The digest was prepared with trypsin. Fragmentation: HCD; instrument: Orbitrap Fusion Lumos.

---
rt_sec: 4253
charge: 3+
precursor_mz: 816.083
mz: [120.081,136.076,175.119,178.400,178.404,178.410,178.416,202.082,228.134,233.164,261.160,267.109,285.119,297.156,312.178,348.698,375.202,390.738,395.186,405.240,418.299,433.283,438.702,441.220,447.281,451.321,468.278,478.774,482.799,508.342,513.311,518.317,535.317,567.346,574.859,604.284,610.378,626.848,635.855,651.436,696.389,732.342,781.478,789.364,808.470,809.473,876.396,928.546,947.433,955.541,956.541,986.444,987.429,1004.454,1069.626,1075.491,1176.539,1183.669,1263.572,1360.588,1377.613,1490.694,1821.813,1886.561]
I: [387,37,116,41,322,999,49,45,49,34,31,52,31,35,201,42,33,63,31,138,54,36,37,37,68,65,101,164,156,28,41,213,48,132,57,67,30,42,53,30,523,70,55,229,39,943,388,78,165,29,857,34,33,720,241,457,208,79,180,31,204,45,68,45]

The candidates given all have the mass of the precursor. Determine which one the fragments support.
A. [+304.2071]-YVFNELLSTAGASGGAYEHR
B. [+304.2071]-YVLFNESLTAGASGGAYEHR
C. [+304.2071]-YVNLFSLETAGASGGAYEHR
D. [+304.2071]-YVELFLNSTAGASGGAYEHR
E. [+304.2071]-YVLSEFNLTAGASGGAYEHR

[+304.2071]-YVELFLNSTAGASGGAYEHR, labeled D. How many b and y ions match? 17 for A, 15 for B, 15 for C, 23 for D and 15 for E.

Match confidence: 99%
Interpreted peaks:
175.119: y1
312.178: y2
441.220: y3
604.284: y4
732.342: y6
789.364: y7
395.186: y7++
876.396: y8
438.702: y8++
947.433: y9
1004.454: y10
1075.491: y11
1176.539: y12
1263.572: y13
1377.613: y14
1490.694: y15
468.278: b1
567.346: b2
696.389: b3
809.473: b4
956.541: b5
1069.626: b6
1183.669: b7
986.444: y10-H2O
987.429: y10-NH3
1360.588: y14-NH3
781.478: a4
928.546: a5
202.082: internal NS
228.134: internal LN
233.164: internal LF-CO
261.160: internal LF
267.109: internal EH
375.202: internal FLN
120.081: imm F
136.076: imm Y